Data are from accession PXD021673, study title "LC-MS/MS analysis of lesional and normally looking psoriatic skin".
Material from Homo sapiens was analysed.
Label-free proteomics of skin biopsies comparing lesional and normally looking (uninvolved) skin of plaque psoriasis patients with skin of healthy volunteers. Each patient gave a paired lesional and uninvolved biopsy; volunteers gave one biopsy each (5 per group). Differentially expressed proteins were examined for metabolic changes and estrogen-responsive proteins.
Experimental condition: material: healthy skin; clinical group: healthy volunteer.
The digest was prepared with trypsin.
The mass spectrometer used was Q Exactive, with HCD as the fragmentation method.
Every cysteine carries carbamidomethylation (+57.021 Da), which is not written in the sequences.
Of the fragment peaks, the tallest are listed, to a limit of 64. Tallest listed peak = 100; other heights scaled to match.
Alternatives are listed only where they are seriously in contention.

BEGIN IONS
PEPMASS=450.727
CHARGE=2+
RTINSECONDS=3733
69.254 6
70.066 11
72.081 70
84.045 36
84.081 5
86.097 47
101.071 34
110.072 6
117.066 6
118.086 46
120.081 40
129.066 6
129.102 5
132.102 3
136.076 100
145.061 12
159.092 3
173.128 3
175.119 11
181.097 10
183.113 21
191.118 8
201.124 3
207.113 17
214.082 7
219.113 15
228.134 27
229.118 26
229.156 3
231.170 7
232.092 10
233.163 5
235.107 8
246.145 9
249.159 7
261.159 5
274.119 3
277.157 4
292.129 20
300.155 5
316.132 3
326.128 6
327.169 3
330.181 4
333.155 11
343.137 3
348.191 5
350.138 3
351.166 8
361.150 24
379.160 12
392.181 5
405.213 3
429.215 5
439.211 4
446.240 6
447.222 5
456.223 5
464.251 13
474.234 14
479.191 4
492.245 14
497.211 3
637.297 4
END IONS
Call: SGSFLYQV (tentative, 50%); alternatively SGSFIYQV (tentative, 50%)
The sequence fits with Ile and with Leu.
Observed mass: 899.439 Da
Assignments, taking the likeliest candidate:
72.08  Imm-V
84.05  Imm-Q-NH3
86.10  Imm-L/I
101.07  Imm-Q
117.07  a2
118.09  y1
120.08  Imm-F
136.08  Imm-Y
145.06  b2
207.11  internal SF-CO
214.08  b3-H2O
228.13  y2-H2O
229.12  y2-NH3
232.09  b3
233.16  internal FL-CO
235.11  internal SF
246.15  y2
261.16  internal FL
292.13  internal YQ
330.18  internal SFL-H2O
348.19  internal SFL
351.17  a4
361.15  b4-H2O
379.16  b4
392.18  y3-NH3
405.21  internal LYQ
464.25  a5
474.23  b5-H2O
492.25  b5
637.30  b6-H2O